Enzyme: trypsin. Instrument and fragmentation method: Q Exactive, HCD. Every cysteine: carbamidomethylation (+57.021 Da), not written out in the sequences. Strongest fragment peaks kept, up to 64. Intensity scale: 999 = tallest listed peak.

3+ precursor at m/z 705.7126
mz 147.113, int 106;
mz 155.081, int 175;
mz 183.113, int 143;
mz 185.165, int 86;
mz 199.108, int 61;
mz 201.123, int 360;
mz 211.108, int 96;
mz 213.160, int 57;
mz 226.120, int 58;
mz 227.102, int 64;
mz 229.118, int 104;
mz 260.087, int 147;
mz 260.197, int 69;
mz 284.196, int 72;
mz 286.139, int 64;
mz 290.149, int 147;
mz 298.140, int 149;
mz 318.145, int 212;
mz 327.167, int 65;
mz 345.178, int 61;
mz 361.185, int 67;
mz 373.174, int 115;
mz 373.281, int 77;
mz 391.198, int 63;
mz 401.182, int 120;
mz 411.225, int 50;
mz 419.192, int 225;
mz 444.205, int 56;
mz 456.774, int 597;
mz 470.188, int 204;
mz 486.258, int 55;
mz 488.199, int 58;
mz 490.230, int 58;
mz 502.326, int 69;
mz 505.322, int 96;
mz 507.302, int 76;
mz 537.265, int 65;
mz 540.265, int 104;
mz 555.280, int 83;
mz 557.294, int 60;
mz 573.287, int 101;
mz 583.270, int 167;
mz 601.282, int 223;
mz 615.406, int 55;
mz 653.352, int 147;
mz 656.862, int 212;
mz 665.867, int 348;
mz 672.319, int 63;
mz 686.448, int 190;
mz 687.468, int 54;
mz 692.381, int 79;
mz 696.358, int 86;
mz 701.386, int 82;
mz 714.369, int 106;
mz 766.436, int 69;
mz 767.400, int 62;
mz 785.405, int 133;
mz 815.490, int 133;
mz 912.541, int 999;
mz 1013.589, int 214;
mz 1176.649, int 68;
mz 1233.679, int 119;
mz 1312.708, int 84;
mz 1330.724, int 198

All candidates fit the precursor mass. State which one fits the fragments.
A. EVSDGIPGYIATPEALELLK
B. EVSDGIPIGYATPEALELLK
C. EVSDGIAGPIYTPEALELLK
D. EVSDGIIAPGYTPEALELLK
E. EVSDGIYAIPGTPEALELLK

Which one? D, EVSDGIIAPGYTPEALELLK.

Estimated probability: 0.99
Labelled peaks:
y1	147.11
int PG	155.08
int TP	199.11
a2	201.12
b2-18	211.11
int APG	226.12
int PE	227.10
b2	229.12
int SDG	260.09
y2	260.20
int GII	284.20
int DGI	286.14
b3-18	298.14
int PGY	318.15
int SDGI	373.17
y3	373.28
int PEAL	411.23
int PGYT	419.19
y8^2	456.77
b5-18	470.19
b5	488.20
y4	502.33
y9^2	507.30
int PEALE	540.27
a6	573.29
b6-18	583.27
b6	601.28
y5	615.41
int PEALEL	653.35
y12-18^2	656.86
y12^2	665.87
y6	686.45
y13-18^2	692.38
b7-18	696.36
y13^2	701.39
b7	714.37
b8-18	767.40
b8	785.41
y7	815.49
y8	912.54
y9	1013.59
y10	1176.65
y11	1233.68
y12-18	1312.71
y12	1330.72